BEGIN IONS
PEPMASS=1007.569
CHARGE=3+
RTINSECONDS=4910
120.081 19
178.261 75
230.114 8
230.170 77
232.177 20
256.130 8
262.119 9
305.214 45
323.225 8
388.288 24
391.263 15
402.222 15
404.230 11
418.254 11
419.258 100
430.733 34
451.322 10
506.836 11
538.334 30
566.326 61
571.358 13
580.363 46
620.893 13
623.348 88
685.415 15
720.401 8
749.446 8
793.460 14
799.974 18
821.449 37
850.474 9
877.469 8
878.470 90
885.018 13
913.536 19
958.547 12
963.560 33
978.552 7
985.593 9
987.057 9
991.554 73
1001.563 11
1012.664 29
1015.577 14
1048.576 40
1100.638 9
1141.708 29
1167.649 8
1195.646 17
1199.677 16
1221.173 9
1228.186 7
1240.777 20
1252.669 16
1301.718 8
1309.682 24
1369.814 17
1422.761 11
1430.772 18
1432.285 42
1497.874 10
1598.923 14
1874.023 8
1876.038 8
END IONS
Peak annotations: 580.36 y2 +K[TMTpro]E, 1012.66 y3 +K[TMTpro], 506.84 y3^2, 1141.71 y4 +E, 571.36 y4^2, 1240.78 y5 +V, 620.89 y5^2, 1369.81 y6 +Q[Deamidated], 685.42 y6^2, 1497.87 y7 +Q, 749.45 y7^2, 1598.92 y8 +T, 799.97 y8^2, 885.02 y10^2 +GL, 913.54 y11^2 +G, 987.06 y12^2 +F, 1015.58 y13^2 +G, 1100.64 y15^2 +GI, 1199.68 y17^2 +PT, 1228.19 y18^2 +G, 1301.72 y19^2 +F, 419.26 b1 +[TMTpro]-N, 566.33 b2 +F, 623.35 b3 +G, 720.40 b4 +P, 821.45 b5 +T, 878.47 b6 +G, 991.55 b7 +I, 1048.58 b8 +G, 1195.65 b9 +F, 1252.67 b10 +G, 1309.68 b11 +G, 1422.76 b12 +L, 1221.17 b18^2, 978.55 y12-NH3^2, 391.26 a1, 538.33 a2, 850.47 a6, 963.56 a7, 1167.65 a9, 1001.56 p-H2O^3, 230.11 internal TQ, 256.13 internal GPT, 262.12 internal GFG, 120.08 imm F, 305.21 cleaved tag
Possible identities:
1. [TMTpro]-NFGPTGIGFGGLTQQ[Deamidated]VEK[TMTpro]K[TMTpro]E | 0.95
Calculated mass: 3019.6800 Da
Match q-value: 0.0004
Taxon: Mus musculus
Measured neutral mass: 3019.685 Da
Residues whose order the peaks leave open: K19-E20

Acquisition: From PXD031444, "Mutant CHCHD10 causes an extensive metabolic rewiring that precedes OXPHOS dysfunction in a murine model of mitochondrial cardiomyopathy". organism=Mus musculus. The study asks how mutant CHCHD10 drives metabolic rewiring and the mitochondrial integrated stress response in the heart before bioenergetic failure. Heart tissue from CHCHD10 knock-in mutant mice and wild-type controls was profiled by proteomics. Sample conditions: material: heart. Enzyme: trypsin. Which instrument and fragmentation? Orbitrap Fusion Lumos and HCD.